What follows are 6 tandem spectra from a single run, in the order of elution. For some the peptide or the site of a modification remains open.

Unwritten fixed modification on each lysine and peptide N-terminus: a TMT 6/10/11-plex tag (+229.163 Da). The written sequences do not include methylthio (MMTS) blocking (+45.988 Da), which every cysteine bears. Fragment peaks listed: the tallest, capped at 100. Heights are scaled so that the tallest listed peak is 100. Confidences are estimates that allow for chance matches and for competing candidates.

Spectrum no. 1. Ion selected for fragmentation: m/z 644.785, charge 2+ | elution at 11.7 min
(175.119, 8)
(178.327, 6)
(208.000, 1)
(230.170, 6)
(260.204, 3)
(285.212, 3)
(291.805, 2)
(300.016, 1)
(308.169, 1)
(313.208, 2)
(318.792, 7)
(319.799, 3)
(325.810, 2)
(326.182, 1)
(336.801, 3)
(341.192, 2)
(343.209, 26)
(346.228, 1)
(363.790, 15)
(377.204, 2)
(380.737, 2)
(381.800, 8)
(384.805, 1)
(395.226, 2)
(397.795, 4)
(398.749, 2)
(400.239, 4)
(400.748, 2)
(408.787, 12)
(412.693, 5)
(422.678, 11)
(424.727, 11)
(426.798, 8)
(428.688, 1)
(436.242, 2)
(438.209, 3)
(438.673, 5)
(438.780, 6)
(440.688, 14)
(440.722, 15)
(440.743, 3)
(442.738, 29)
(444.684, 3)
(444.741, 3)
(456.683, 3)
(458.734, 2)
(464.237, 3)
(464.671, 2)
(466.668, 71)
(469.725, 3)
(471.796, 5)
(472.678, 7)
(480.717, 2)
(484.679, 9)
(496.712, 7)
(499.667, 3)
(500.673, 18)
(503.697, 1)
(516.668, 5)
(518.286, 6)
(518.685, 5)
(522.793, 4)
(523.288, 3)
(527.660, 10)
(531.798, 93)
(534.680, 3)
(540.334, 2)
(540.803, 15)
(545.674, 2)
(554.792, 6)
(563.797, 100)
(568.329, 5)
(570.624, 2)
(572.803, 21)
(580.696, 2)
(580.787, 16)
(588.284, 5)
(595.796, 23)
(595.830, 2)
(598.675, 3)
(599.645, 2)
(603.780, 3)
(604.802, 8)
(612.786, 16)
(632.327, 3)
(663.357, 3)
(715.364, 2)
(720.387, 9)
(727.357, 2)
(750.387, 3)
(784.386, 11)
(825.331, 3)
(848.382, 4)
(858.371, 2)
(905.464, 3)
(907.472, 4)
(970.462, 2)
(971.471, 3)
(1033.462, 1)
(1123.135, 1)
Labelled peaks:
- 175.119: y1
- 343.209: y3
- 825.331: y7
- 456.683: y8 2+
- 377.204: b1
- 464.237: b2
- 632.327: b4
- 326.182: y3-NH3
- 727.357: y7-H3PO4
- 400.239: b2-CH4SO
- 568.329: b4-CH4SO
- 715.364: b5-CH4SO
- 848.382: b6-H3PO4
- 436.242: a2
- 595.796: precursor-H3PO4 2+
- 612.786: precursor-CH4SO 2+
- 230.170: whole tag
Rank 1: M(+15.99)SPAM(+15.99)S(+79.97)PAR (confidence 0.90)
Modifications: oxidation on M1, oxidation on M5 and phosphorylation on S6
Share of listed intensity explained: 14%
Bonds covered: 5 of 8
Observed mass: 1287.555 Da
Stretches of unproven order: P3-A4, M5-S6, P7-A8

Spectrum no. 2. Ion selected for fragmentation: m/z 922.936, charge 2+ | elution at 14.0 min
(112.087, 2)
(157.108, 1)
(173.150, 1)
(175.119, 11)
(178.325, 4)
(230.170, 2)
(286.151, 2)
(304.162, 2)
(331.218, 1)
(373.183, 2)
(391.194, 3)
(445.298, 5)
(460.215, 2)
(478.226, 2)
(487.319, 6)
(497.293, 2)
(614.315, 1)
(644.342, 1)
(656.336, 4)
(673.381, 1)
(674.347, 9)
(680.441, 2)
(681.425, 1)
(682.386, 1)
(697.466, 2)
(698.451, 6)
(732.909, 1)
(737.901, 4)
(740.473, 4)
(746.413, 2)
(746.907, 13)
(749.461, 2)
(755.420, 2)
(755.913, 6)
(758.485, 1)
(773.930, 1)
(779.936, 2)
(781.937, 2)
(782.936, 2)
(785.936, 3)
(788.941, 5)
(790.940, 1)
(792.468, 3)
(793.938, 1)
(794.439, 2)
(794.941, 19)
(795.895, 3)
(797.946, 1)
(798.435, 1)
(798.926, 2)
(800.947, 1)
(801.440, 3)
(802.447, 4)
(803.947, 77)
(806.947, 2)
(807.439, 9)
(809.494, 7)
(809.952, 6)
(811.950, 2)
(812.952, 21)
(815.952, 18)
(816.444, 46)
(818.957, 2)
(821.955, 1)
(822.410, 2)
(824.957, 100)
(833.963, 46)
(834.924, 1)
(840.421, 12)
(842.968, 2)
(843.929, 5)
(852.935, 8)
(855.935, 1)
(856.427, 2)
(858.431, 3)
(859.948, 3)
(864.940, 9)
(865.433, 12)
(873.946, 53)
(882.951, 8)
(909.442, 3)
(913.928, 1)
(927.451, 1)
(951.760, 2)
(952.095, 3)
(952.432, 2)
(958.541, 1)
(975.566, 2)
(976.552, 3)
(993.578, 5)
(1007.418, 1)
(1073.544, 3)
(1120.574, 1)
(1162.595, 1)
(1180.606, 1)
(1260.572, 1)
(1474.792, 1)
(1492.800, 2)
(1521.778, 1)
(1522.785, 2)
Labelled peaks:
- 175.119: y1
- 304.162: y2
- 391.194: y3
- 478.226: y4
- 674.347: y6
- 331.218: b1
- 487.319: b2
- 740.473: b4
- 157.108: y1-H2O
- 286.151: y2-H2O
- 373.183: y3-H2O
- 460.215: y4-H2O
- 656.336: y6-H2O
- 840.421: y8-H3PO4
- 1007.418: y9-H3PO4
- 1260.572: y11-H3PO4
- 809.494: b5-H3PO4
- 1073.544: b7-H3PO4
- 873.946: precursor-H3PO4 2+
- 913.928: precursor-H2O 2+
- 112.087: imm(R-NH3)
- 230.170: whole tag
Rank 1: TRPRS(+79.97)PS(+79.97)PVSSER (confidence 0.45); TRPRS(+79.97)PSPVS(+79.97)SER (confidence 0.40); TRPRS(+79.97)PSPVSS(+79.97)ER (confidence 0.15)
Observed mass: 1843.857 Da

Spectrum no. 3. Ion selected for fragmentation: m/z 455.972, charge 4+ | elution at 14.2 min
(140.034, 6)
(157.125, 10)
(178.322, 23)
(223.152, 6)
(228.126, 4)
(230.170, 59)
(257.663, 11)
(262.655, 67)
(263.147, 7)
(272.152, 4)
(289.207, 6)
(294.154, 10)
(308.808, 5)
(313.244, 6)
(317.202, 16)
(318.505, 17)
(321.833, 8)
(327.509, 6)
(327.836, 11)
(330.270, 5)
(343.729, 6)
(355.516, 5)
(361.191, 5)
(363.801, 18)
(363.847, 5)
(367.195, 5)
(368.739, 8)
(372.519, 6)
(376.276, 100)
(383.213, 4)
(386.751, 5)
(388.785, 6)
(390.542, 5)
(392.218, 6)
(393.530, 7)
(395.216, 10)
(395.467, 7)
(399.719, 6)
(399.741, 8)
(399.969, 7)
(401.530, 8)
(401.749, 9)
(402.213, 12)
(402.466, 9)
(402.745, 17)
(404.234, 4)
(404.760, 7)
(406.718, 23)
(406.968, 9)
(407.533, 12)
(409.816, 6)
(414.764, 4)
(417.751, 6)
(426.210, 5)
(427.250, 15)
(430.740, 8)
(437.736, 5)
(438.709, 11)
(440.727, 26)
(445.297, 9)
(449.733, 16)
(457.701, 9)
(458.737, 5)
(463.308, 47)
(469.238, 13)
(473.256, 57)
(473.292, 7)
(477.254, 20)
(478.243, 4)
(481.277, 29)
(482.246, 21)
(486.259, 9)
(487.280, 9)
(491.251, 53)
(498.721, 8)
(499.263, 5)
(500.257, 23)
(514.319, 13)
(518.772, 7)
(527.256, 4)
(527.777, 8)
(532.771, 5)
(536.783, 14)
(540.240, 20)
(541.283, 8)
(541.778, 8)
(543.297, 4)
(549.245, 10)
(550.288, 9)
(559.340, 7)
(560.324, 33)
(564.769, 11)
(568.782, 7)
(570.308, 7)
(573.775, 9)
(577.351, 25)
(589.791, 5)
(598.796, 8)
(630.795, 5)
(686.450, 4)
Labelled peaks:
- 376.276: y1
- 463.308: y2
- 577.351: y3
- 317.202: b1
- 404.234: b2
- 498.721: b7 2+
- 549.245: b8 2+
- 445.297: y2-H2O
- 223.152: y2-H2O 2+
- 559.340: y3-H2O
- 560.324: y3-NH3
- 568.782: y8-NH3 2+
- 473.256: b3-H3PO4
- 570.308: b4-H3PO4
- 392.218: b6-H3PO4 2+
- 449.733: b7-H3PO4 2+
- 500.257: b8-H3PO4 2+
- 540.240: b8-H2O 2+
- 573.775: b9-H3PO4 2+
- 630.795: b10-H3PO4 2+
- 289.207: a1
- 426.210: int. PGRD
- 527.256: int. PGRDT
- 230.170: whole tag
Rank 1: SSS(+79.97)PGRDTM(+15.99)NSK (confidence 0.95)
Modifications: phosphorylation on S3 and oxidation on M9
Share of listed intensity explained: 38%
Bonds covered: 7 of 11
Observed mass: 1819.859 Da
Stretches of unproven order: S3-D7

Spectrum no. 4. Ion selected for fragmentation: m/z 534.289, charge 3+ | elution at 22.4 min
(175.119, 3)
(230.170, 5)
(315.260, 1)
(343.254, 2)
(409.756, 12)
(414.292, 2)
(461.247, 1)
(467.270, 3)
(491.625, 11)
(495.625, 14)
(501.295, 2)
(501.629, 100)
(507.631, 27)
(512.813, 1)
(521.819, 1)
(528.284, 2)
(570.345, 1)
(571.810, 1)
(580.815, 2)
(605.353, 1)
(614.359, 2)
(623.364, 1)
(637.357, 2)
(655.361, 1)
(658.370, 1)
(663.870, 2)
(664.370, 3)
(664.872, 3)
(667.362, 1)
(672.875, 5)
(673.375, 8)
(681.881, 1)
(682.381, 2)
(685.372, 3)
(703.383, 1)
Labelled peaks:
- 175.119: y1
- 461.247: y4
- 409.756: y5 2+
- 467.270: y6 2+
- 343.254: b1
- 414.292: b2
- 580.815: y9-H3PO4 2+
- 570.345: b4-H3PO4
- 685.372: b5-H3PO4
- 521.819: b6-H3PO4 2+
- 614.359: b8-H3PO4 2+
- 315.260: a1
- 501.629: precursor-H3PO4 3+
- 528.284: precursor-H2O 3+
- 658.370: int. DKGQ
- 230.170: whole tag
Rank 1: LASS(+79.97)DKGQTR (confidence 0.60); LAS(+79.97)SDKGQTR (confidence 0.35)
Observed mass: 1599.845 Da

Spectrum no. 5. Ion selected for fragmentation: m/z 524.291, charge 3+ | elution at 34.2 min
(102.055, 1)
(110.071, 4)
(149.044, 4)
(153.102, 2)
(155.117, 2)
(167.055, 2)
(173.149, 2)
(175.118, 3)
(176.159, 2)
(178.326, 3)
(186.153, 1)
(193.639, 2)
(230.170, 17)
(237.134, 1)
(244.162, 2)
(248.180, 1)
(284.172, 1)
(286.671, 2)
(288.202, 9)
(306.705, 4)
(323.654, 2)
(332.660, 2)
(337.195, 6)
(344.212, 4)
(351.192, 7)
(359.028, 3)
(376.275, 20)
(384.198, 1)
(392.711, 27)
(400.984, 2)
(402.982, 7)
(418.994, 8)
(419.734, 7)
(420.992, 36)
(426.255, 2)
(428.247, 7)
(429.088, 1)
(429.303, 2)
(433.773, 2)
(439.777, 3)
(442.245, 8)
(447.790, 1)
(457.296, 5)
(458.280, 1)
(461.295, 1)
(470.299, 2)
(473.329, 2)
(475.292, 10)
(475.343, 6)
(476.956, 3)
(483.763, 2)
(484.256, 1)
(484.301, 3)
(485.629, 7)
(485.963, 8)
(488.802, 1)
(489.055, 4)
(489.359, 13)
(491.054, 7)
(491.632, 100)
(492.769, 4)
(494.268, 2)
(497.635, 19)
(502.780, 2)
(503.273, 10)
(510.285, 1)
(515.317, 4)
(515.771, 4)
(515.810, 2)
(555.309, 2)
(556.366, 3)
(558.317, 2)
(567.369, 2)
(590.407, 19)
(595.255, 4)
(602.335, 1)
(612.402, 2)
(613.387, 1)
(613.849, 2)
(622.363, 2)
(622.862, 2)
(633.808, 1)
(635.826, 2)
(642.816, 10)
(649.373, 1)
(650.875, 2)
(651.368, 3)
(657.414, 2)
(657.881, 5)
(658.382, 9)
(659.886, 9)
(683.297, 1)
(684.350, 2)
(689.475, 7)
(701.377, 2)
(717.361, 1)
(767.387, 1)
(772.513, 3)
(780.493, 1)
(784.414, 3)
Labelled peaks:
- 376.275: y1
- 489.359: y2
- 590.407: y3
- 689.475: y4
- 193.639: b1 2+
- 515.317: b2
- 286.671: b3 2+
- 701.377: b4
- 351.192: b4 2+
- 772.513: y5-H3PO4
- 555.309: b3-NH3
- 684.350: b4-NH3
- 784.414: b5-H3PO4
- 392.711: b5-H3PO4 2+
- 442.245: b6-H3PO4 2+
- 492.769: b7-H3PO4 2+
- 491.632: precursor-H3PO4 3+
- 102.055: imm(E)
- 230.170: whole tag
Rank 1: REGET(+79.97)VTLK (confidence 0.99)
Modifications: phosphorylation on T5
Share of listed intensity explained: 44%
Bonds covered: 8 of 8
Observed mass: 1569.851 Da
Stretches of unproven order: none

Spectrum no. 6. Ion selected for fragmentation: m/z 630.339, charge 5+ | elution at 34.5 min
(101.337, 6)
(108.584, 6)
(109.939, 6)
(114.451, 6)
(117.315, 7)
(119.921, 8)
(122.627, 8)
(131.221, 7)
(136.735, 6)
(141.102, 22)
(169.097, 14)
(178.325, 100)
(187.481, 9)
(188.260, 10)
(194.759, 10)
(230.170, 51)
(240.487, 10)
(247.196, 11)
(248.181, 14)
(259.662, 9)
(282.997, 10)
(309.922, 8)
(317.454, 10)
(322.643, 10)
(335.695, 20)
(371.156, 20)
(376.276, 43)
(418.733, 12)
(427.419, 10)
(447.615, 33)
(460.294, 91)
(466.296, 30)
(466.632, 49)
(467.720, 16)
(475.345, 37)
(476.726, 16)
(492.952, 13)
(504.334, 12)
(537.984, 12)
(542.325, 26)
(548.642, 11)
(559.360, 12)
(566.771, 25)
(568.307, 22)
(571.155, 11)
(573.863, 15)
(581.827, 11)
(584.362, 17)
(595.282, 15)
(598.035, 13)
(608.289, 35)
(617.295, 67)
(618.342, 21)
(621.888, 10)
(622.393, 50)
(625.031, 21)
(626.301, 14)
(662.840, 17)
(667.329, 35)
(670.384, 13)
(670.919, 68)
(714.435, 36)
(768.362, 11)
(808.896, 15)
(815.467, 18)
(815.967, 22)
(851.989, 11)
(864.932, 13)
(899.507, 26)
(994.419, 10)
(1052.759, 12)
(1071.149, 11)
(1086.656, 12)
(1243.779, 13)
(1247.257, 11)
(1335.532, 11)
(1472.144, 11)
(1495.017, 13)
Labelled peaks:
- 376.276: y1
- 475.345: y2
- 573.863: y6 2+
- 1243.779: y7
- 622.393: y7 2+
- 670.919: y8 2+
- 447.615: y8 3+
- 714.435: y9 2+
- 815.467: y11 2+
- 899.507: y13 2+
- 768.362: b4
- 476.726: b6 2+
- 626.301: b9 2+
- 542.325: b3-H3PO4
- 670.384: b4-H3PO4
- 335.695: b4-H3PO4 2+
- 467.720: b6-H2O 2+
- 566.771: b8-H2O 2+
- 617.295: b9-H2O 2+
- 371.156: int. PASD
- 230.170: whole tag
- 815.967: y11 2+ M+1
Rank 1: RSS(+79.97)QPSPTTVPASDSPPAKQDVK (confidence 0.50); RS(+79.97)SQPSPTTVPASDSPPAKQDVK (confidence 0.45)
Observed mass: 3146.659 Da

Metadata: The sample was prepared from Mus musculus. Cleavage enzyme: trypsin. The peptides were measured on Orbitrap Fusion Lumos.